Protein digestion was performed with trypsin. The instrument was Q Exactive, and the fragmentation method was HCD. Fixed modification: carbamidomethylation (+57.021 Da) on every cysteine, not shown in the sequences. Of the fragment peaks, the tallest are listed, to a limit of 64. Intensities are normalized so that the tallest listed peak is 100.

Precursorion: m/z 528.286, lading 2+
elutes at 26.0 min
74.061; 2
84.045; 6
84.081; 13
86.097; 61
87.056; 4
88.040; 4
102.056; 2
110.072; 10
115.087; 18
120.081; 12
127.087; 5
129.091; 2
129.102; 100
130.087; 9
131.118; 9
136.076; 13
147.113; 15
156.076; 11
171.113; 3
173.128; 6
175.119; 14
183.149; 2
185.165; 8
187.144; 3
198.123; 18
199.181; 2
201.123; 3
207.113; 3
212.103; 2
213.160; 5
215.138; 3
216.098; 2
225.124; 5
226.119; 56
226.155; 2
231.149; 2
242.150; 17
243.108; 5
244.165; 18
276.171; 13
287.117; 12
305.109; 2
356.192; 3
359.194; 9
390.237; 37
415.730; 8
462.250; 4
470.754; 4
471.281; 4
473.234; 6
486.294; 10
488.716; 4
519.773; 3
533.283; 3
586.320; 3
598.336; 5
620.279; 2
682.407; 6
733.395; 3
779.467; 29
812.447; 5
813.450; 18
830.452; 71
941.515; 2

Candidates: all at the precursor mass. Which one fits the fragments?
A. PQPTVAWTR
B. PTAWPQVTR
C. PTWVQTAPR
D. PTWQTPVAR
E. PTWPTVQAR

(A)

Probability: 0.99
What each peak is:
mz,ion
830.45,y7
226.12,b2
198.12,a2
175.12,y1
276.17,y2
415.73,y7(2+)
84.05,immonium Q-NH3
812.45,y7-H2O
470.75,y8-H2O(2+)
462.25,y3
519.77,p-NH3(2+)
733.40,y6
533.28,y4
74.06,immonium T